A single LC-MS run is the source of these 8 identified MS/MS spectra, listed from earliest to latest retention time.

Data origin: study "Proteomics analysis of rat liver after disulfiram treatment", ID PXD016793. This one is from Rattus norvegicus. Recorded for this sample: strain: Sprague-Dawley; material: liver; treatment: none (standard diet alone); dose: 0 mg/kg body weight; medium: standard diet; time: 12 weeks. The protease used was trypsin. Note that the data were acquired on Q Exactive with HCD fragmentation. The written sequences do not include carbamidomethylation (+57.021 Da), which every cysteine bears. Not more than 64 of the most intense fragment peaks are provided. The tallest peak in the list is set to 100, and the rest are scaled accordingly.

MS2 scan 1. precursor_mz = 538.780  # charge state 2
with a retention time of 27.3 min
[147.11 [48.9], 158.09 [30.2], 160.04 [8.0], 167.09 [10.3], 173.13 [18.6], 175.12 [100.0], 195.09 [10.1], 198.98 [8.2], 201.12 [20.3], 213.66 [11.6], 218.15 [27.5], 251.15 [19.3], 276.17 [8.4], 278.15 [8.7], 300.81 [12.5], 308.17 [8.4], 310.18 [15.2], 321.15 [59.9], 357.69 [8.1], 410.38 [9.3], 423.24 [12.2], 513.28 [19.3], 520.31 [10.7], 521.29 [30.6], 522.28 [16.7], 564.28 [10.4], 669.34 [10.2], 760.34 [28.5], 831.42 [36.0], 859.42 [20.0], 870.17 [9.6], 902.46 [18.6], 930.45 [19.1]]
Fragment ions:
- 147.11: y(1) +K
- 218.15: y(2) +A
- 564.28: y(5) +SCV
- 513.28: b(4)
- 760.34: b(6) +SC
- 859.42: b(7) +V
- 930.45: b(8) +A
- 201.12: y(2)-17
- 831.42: a(7)
- 902.46: a(8)
Peptide matches: {"RQLDSCVAK": "95%"}
Calculated monoisotopic mass: 1075.5444 Da; Cleavages seen: 4 of 8; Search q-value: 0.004; Species: Rattus norvegicus; Order not shown by the fragments: R1-D4, S5-C6

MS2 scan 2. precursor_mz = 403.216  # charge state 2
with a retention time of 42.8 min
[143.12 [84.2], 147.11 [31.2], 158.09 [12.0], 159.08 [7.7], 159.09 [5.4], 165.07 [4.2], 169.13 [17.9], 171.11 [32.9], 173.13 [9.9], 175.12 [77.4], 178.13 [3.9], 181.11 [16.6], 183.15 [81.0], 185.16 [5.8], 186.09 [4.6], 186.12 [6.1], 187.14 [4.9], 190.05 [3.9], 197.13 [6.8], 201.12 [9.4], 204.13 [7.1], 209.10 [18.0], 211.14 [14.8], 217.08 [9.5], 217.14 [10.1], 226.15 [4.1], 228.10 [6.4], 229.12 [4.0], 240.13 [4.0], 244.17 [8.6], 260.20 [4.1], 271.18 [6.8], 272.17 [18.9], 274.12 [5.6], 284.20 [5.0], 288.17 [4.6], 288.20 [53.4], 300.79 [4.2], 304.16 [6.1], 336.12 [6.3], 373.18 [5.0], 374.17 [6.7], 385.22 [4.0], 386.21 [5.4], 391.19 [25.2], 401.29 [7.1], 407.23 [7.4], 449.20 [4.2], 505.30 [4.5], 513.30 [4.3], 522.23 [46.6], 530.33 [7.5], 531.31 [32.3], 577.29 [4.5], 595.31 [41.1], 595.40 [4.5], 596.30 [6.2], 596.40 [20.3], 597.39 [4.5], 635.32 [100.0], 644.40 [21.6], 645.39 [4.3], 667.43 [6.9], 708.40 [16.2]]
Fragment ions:
- 175.12: y(1) +R
- 304.16: y(2) +E
- 391.19: y(3) +S
- 522.23: y(4) +M
- 635.32: y(5) +L
- 171.11: b(2) +AV
- 284.20: b(3) +L
- 158.09: y(1)-17
- 373.18: y(3)-18
- 374.17: y(3)-17
- 143.12: a(2)
Peptide matches: {"AVLMSER": "98%"}
Calculated monoisotopic mass: 804.4164 Da; Cleavages seen: 5 of 6; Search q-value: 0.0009; Order not shown by the fragments: A1-V2

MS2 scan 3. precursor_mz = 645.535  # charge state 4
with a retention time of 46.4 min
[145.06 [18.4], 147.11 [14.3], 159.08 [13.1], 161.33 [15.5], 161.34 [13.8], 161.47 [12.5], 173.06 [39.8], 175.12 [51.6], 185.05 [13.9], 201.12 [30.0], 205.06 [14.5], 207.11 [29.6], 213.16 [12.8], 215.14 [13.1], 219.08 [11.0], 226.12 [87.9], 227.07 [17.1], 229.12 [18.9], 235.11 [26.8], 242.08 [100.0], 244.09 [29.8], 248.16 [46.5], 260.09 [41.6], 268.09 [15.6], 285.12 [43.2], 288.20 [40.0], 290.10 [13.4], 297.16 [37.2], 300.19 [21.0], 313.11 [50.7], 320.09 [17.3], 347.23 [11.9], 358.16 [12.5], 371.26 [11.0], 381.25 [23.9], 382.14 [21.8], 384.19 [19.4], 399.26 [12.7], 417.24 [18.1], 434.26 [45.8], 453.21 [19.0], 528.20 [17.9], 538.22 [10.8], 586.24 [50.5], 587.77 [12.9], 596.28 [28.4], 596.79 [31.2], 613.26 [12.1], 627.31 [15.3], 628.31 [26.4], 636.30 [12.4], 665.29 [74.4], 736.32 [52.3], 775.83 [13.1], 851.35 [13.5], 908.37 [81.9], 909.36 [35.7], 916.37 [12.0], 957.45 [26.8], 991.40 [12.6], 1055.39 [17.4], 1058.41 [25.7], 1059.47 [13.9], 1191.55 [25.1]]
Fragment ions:
- 957.45: y(8)
- 596.28: y(10)^2 +PH
- 775.83: y(13)^2 +EDD
- 173.06: b(2) +GD
- 260.09: b(3) +S
- 916.37: b(10)
- 244.09: y(2)-18
- 587.77: y(10)-17^2
- 242.08: b(3)-18
- 313.11: b(4)-18
- 538.22: b(6)-18
- 145.06: a(2)
- 290.10: internal SSD
- 297.16: internal APQ
- 358.16: internal DLE
- 384.19: internal SAPQ
- 586.24: internal PQASSD
- 596.79: y(10)^2 13C
Peptide matches: {"GDSAPQASSDLEDDPHTHTKEVEN": "90%"}
Calculated monoisotopic mass: 2578.1055 Da; Cleavages seen: 6 of 23; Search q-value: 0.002; Species: Rattus norvegicus; Order not shown by the fragments: G1-D2, A4-D10, E12-D14, P15-H16, T17-N24

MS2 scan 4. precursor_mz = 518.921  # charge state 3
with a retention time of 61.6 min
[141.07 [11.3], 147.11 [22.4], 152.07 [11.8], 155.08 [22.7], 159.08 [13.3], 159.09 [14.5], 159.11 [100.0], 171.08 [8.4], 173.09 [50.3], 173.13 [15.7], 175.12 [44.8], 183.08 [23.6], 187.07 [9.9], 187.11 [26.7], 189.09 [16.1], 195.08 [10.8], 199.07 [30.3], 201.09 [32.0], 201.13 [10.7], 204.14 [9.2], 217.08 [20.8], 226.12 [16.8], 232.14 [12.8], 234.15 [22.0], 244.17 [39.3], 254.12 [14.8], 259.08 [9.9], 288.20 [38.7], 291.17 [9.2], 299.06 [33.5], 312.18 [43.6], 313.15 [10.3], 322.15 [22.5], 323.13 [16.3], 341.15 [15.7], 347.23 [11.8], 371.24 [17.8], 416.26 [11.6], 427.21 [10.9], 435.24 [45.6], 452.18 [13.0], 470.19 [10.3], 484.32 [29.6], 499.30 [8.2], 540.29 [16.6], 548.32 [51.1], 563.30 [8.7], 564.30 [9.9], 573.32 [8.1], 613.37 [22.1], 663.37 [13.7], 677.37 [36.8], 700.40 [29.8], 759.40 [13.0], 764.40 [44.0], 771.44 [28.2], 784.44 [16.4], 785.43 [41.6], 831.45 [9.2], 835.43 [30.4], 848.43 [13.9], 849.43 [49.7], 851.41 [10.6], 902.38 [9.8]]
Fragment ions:
- 175.12: y(1) +R
- 312.18: y(2) +H
- 427.21: y(3) +D
- 540.29: y(4) +L
- 902.38: b(8)
Peptide matches: {"MVHEYANGLLDHR": "90%"}
Calculated monoisotopic mass: 1553.7409 Da; Cleavages seen: 5 of 12; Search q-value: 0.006; Species: Rattus norvegicus; Order not shown by the fragments: M1-G8

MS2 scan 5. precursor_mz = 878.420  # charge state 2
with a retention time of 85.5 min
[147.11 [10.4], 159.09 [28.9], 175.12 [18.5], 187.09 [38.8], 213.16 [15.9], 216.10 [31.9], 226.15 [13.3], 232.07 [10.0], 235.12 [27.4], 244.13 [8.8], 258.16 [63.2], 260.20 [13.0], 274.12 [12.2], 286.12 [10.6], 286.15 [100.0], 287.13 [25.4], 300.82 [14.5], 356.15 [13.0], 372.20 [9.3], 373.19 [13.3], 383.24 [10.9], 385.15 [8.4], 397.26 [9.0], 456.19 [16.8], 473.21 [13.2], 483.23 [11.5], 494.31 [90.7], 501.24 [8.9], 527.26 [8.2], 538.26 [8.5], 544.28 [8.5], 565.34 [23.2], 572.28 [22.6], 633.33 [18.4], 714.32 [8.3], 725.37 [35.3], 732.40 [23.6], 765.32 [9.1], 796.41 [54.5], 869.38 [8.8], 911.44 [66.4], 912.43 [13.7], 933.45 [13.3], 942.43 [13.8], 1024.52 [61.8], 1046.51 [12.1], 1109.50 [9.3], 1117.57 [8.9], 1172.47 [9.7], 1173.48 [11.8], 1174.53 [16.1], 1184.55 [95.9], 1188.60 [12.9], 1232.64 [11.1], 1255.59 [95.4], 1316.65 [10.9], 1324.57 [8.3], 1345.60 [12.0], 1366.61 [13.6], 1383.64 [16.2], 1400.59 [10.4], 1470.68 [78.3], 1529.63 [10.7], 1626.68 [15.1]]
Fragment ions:
- 147.11: y(1) +K
- 260.20: y(2) +L
- 397.26: y(3) +H
- 494.31: y(4) +P
- 565.34: y(5) +A
- 725.37: y(6) +C
- 796.41: y(7) +A
- 911.44: y(8) +D
- 1024.52: y(9) +L
- 1184.55: y(10) +C
- 1255.59: y(11) +A
- 1383.64: y(12) +Q
- 1470.68: y(13) +S
- 286.15: b(2) +VW
- 373.19: b(3) +S
- 501.24: b(4) +Q
- 572.28: b(5) +A
- 1366.61: y(12)-17
- 483.23: b(4)-18
- 1173.48: b(10)-18
- 258.16: a(2)
- 544.28: a(5)
- 216.10: internal SQ
- 232.07: internal AC
- 235.12: internal PH
- 274.12: internal WS
- 287.13: internal SQA
- 473.21: internal WSQA
- 159.09: imm W
Peptide matches: {"VWSQACLDACAPHLK": "99%"}
Calculated monoisotopic mass: 1754.8232 Da; Cleavages seen: 13 of 14; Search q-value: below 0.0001; Species: Rattus norvegicus; Order not shown by the fragments: V1-W2

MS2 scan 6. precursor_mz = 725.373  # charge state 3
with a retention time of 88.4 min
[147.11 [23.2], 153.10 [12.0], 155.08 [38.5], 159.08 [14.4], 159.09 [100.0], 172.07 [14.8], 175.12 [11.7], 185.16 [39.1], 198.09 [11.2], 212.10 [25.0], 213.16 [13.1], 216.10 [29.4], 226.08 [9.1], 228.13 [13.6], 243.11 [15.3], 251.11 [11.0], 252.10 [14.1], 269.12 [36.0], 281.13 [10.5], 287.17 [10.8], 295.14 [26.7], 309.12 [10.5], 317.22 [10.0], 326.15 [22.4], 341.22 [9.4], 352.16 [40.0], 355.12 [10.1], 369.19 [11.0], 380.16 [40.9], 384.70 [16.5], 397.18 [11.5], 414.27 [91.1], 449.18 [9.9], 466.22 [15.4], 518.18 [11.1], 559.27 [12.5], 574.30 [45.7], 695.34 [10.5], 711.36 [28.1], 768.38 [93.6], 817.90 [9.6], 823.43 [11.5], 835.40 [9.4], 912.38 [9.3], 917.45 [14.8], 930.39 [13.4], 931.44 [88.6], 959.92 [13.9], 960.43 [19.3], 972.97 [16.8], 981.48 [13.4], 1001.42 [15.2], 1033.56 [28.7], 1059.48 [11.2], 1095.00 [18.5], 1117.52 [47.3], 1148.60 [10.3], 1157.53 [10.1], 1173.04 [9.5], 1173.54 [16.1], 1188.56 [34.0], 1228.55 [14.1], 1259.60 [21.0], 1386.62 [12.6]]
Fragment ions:
- 175.12: y(1) +R
- 695.34: y(5)
- 823.43: y(6) +K
- 1033.56: y(8) +PI
- 1148.60: y(9) +D
- 817.90: y(12)^2 +YWH
- 917.45: y(14)^2 +AQ
- 981.48: y(15)^2 +Q
- 213.16: b(2) +LV
- 341.22: b(3) +Q
- 972.97: y(15)-17^2
- 185.16: a(2)
- 159.09: imm W
Peptide matches: {"LVQAQYWHDPIKEEVYR": "99%"}
Calculated monoisotopic mass: 2173.0956 Da; Cleavages seen: 8 of 16; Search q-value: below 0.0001; Species: Rattus norvegicus; Order not shown by the fragments: L1-V2, A4-Q5, Y6-H8, P10-I11, E13-Y16
Likely interfering peptide: GPNGASAGVAAQHSQCFAAWYGHCPGLK/4 at m/z 725.58, with y(1) 147.11, b(2) 155.08, b(3) 269.12, y(3) 317.22, b(4) 326.15, y(4) 414.27, y(5) 574.30, y(7) 768.38, y(8) 931.44, y(9) 1117.52, y(10) 1188.56, y(11) 1259.60

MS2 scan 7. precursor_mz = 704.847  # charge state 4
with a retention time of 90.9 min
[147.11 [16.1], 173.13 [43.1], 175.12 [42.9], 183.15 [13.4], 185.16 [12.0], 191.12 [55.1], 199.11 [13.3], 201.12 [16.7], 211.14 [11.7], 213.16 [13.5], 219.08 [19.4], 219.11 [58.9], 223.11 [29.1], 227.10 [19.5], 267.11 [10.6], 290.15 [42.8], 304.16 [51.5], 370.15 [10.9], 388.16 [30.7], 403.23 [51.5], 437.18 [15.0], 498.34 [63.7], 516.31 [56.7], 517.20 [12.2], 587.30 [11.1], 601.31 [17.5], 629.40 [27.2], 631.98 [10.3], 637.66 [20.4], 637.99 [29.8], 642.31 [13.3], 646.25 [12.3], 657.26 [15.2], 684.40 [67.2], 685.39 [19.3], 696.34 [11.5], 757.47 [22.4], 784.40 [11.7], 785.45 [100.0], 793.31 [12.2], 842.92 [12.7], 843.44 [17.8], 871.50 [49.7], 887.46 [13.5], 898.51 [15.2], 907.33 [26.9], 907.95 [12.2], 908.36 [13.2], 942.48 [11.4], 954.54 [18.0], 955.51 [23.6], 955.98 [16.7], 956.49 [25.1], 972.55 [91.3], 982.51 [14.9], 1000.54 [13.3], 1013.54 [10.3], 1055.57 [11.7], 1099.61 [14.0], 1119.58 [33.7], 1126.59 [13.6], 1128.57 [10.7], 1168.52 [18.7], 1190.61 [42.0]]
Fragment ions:
- 175.12: y(1) +R
- 498.34: y(4) +PLI
- 684.40: y(6) +GE
- 785.45: y(7) +T
- 955.51: y(17)^2
- 388.16: b(3) +SYH
- 517.20: b(4) +E
- 646.25: b(5) +E
- 793.31: b(6) +F
- 370.15: b(3)-18
- 223.11: a(2)
Peptide matches: {"SYHEEFNPPKEAMKDDITGEPLIR": "90%"}
Calculated monoisotopic mass: 2815.3487 Da; Cleavages seen: 9 of 23; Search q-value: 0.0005; Species: Rattus norvegicus; Order not shown by the fragments: S1-H3, P8-I17, G19-E20, P21-I23

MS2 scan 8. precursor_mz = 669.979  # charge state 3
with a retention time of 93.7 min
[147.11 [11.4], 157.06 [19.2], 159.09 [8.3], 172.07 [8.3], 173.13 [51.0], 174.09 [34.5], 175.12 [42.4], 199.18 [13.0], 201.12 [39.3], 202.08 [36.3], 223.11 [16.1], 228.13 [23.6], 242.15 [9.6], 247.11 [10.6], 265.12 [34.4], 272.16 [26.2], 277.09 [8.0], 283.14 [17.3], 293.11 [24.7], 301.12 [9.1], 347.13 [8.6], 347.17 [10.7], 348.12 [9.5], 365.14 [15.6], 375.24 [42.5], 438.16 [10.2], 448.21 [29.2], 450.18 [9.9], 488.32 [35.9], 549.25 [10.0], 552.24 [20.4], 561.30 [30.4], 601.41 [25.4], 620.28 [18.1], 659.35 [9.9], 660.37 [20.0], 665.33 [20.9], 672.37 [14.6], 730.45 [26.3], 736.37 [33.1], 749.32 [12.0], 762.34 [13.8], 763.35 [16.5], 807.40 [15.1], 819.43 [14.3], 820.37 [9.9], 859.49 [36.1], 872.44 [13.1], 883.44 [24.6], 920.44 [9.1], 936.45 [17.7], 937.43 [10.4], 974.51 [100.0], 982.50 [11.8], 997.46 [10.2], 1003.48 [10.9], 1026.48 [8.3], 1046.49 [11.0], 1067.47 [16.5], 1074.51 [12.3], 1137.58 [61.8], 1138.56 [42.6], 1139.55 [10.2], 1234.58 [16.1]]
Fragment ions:
- 175.12: y(1) +R
- 450.18: y(3) +CD
- 549.25: y(4) +V
- 620.28: y(5) +A
- 749.32: y(6) +E
- 820.37: y(7) +A
- 242.15: b(3) +GAL
Peptide matches: {"GALLTTHYMAEAEAVCDR": "90%"}
Calculated monoisotopic mass: 2006.9190 Da; Cleavages seen: 7 of 17; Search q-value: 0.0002; Order not shown by the fragments: G1-L3, L4-E11, C16-D17